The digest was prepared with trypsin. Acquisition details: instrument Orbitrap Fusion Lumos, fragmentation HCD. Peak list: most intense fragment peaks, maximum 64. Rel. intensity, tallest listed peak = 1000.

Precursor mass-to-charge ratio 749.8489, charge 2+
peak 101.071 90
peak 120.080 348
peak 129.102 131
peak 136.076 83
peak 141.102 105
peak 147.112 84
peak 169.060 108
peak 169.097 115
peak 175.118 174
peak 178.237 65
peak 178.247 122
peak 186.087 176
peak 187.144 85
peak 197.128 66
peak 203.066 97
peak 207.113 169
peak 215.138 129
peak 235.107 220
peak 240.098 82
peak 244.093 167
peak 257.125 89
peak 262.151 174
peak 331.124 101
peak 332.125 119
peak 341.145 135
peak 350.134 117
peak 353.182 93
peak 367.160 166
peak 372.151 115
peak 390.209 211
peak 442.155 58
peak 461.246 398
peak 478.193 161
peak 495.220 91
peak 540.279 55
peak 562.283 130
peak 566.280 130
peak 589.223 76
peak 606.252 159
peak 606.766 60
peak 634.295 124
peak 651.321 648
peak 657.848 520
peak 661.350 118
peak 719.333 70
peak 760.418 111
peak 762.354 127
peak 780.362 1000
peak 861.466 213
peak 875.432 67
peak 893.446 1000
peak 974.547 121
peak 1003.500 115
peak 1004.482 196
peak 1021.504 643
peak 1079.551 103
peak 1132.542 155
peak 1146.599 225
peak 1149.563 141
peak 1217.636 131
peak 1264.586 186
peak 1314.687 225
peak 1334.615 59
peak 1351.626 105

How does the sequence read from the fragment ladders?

Taking the precursor at m/z 749.8489 with its charge of 2+, we get a neutral mass of 1497.683 Da.

The y series is read from the C-terminus and starts from water plus a proton (19.018):
y1 175.118: +156.100 = R
y2 262.151: +87.033 = S
y3 390.209: +128.058 = Q
y4 461.246: +71.037 = A
y5 651.321: +190.075 = W(+3.99)
y6 780.362: +129.041 = E
y7 893.446: +113.084 = L/I
y8 1021.504: +128.058 = Q
y9 1149.563: +128.059 = Q
y10 1264.586: +115.023 = D
y11 1351.626: +87.040 = S
Subtracting the last y ion from MH+: 147.06 = F

b-ion series, N-terminus onward, starting at 1.007 (a proton):
b2 235.107: +234.100 = a gap consistent with A + Y, or F + S, or H + P
b3 350.134: +115.027 = D
b4 478.193: +128.059 = Q
b5 606.252: +128.059 = Q
b6 719.333: +113.081 = L/I

The match is the peptide FSDQQLEW(+3.99)AQSR. Its calculated mass is 1497.685 Da. The masses do not tell L from I, so that choice is not read from the ladders.

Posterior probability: 90%
Annotation: 175.118 y1, 262.151 y2, 390.209 y3, 461.246 y4, 651.321 y5, 780.362 y6, 893.446 y7, 1021.504 y8, 1149.563 y9, 1264.586 y10, 1351.626 y11, 235.107 b2, 350.134 b3, 478.193 b4, 606.252 b5, 719.333 b6, 634.295 y5-NH3, 762.354 y6-H2O, 875.432 y7-H2O, 1003.500 y8-H2O, 1004.482 y8-NH3, 1132.542 y9-NH3, 566.280 y9-H2O²⁺, 332.125 b3-H2O, 589.223 b5-NH3, 207.113 a2, 203.066 internal SD, 244.093 internal DQ, 257.125 internal QQ, 331.124 internal SDQ, 372.151 internal DQQ, 101.071 immonium Q, 120.080 immonium F